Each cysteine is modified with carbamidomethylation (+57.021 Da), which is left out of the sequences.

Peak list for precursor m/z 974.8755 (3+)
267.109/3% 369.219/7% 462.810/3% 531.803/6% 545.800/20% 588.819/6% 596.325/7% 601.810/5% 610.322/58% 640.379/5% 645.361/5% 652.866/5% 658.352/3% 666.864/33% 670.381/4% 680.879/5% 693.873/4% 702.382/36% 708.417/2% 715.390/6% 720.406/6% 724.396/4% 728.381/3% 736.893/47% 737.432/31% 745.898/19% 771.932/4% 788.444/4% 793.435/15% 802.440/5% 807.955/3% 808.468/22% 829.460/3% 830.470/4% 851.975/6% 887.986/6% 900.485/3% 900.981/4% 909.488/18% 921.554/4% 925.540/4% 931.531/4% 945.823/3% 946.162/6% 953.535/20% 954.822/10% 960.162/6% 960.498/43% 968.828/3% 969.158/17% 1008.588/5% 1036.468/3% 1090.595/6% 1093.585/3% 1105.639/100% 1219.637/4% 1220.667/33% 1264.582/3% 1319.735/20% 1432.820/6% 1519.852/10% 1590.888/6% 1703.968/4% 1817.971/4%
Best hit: K(carb)GWRVPSVHELASLVDPSIAPPGPTLR
Confidence in the match: 0.80
Alternative assignments: (carb)-KGWRVPSVHELASLVDPSIAPPGPTLR - 0.10
Organism: Candidatus Nitrospira; Precursor neutral mass: 2921.605 Da
Interpreted peaks (top candidate): 640.379 (y6) | 737.432 (y7) | 369.219 (y7^2) | 808.468 (y8) | 921.554 (y9) | 1008.588 (y10) | 1105.639 (y11) | 1220.667 (y12) | 1319.735 (y13) | 1432.820 (y14) | 1519.852 (y15) | 1590.888 (y16) | 1703.968 (y17) | 670.381 (b5) | 953.535 (b8) | 1090.595 (b9) | 545.800 (b9^2) | 1219.637 (b10) | 610.322 (b10^2) | 666.864 (b11^2) | 702.382 (b12^2) | 745.898 (b13^2) | 802.440 (b14^2) | 851.975 (b15^2) | 1817.971 (b16) | 909.488 (b16^2) | 1093.585 (b20^2) | 720.406 (y7-NH3) | 601.810 (b10-NH3^2) | 658.352 (b11-NH3^2) | 693.873 (b12-NH3^2) | 736.893 (b13-H2O^2) | 793.435 (b14-H2O^2) | 900.485 (b16-H2O^2) | 900.981 (b16-NH3^2) | 925.540 (a8) | 267.109 (internal-HE)

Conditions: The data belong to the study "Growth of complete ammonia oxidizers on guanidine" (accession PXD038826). Species of origin: Candidatus Nitrospira inopinata. Cleavage enzyme: trypsin. Fragmentation: HCD; instrument: Q Exactive HF.